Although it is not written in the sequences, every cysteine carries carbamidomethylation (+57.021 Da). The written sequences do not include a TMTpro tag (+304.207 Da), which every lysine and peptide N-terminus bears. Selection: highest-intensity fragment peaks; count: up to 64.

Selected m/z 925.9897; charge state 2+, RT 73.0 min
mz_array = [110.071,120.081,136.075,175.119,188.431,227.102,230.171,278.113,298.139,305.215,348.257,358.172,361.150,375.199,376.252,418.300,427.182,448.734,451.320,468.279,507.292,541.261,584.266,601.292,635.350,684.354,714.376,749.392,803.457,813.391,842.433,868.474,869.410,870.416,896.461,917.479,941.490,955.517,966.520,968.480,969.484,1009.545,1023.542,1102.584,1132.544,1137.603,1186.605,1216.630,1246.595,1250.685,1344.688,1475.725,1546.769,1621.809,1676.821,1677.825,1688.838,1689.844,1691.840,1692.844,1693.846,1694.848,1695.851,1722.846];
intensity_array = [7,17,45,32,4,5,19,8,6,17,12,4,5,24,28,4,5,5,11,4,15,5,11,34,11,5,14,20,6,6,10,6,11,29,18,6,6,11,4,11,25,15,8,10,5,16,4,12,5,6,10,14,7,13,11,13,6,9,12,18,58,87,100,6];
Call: AMQNFLQLPEAER
How sure: 99%
Monoisotopic mass: 1849.9681 Da
Mass error: -1.8 ppm
Backbone bonds with an ion: 10 of 12
Organism: Homo sapiens
Observed mass: 1849.965 Da
Order not fixed by the main ion series: P9-E10, A11-E12
Peak annotations: [(120.081, "immonium F"), (175.119, "y1"), (298.139, "internal PEA"), (305.215, "tag ion"), (348.257, "a1"), (358.172, "y3-NH3"), (375.199, "y3"), (376.252, "b1"), (427.182, "internal PEAE"), (507.292, "b2"), (584.266, "y5-NH3"), (601.292, "y5"), (635.350, "b3"), (714.376, "y6"), (749.392, "b4"), (842.433, "y7"), (896.461, "b5"), (917.479, "parent-NH3²⁺"), (955.517, "y8"), (1009.545, "b6"), (1102.584, "y9"), (1137.603, "b7"), (1216.630, "y10"), (1250.685, "b8"), (1344.688, "y11"), (1475.725, "y12")]
Another precursor seems to contribute: IVDNGYGYVSNGSVYFDTAK, 3+, precursor 926.48. Ions: y1 451.320, b5 803.457, b6 966.520, b7 1023.542, b8 1186.605

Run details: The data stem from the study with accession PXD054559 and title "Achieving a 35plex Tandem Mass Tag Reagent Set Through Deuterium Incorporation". The biological source of the sample is Homo sapiens. Sample details: material: cells. Protease: trypsin. The fragmentation method was HCD.